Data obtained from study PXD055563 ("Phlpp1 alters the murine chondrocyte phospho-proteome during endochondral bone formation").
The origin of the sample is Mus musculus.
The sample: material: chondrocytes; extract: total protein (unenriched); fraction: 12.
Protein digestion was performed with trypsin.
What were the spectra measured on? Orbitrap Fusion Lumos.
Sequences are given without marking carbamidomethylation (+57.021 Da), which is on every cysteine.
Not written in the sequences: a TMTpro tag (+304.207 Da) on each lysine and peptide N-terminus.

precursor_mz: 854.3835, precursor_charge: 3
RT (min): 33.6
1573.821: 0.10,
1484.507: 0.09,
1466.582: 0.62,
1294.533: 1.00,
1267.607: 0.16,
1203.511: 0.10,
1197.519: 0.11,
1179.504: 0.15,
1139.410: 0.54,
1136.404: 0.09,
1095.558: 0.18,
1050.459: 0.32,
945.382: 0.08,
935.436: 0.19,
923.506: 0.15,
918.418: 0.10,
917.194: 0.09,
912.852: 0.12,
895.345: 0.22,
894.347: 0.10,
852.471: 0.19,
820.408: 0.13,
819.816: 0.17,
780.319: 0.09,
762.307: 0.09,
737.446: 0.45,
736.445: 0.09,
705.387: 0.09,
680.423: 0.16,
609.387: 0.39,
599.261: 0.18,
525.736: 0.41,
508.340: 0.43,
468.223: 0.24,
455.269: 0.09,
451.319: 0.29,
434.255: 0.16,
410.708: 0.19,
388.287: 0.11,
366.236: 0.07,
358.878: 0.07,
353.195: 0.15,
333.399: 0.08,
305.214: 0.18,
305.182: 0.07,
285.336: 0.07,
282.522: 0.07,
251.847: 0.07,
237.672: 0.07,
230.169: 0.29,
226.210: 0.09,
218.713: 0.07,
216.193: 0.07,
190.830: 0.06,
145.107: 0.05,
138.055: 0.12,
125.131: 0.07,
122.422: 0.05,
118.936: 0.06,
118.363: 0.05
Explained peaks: 451.32 = y1 +K, 508.34 = y2 +G, 609.39 = y3 +T, 680.42 = y4 +A, 737.45 = y5 +G, 852.47 = y6 +D, 923.51 = y7 +A, 1095.56 = y9 +GD, 1267.61 = y11 +GD, 434.26 = b1 +E, 705.39 = b3 +RD, 353.20 = b3²⁺, 820.41 = b4 +D, 410.71 = b4²⁺, 935.44 = b5 +D, 468.22 = b5²⁺, 1050.46 = b6 +D, 525.74 = b6²⁺, 1179.50 = b7 +E, 1294.53 = b8 +D, 1466.58 = b10 +GD, 762.31 = b11²⁺ +G, 819.82 = b12²⁺ +D, 912.85 = b14²⁺ +AD, 918.42 = b5-NH3, 305.21 = cleaved tag
Sequences that fit:
1. ERDDDDEDGDGDADGATGK | 99%
PTMs: only the fixed ones | Chemical formula: C88[13C]14H159N25[15N]4O47 | Theoretical neutral mass: 2560.1294 Da | Precursor mass error: -0.3 ppm | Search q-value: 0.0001 | Protein match: Methionine aminopeptidase 2 (Metap2, O08663) | Protein positions: 80-98 | Order not shown by the fragments: R2-D3, G9-D10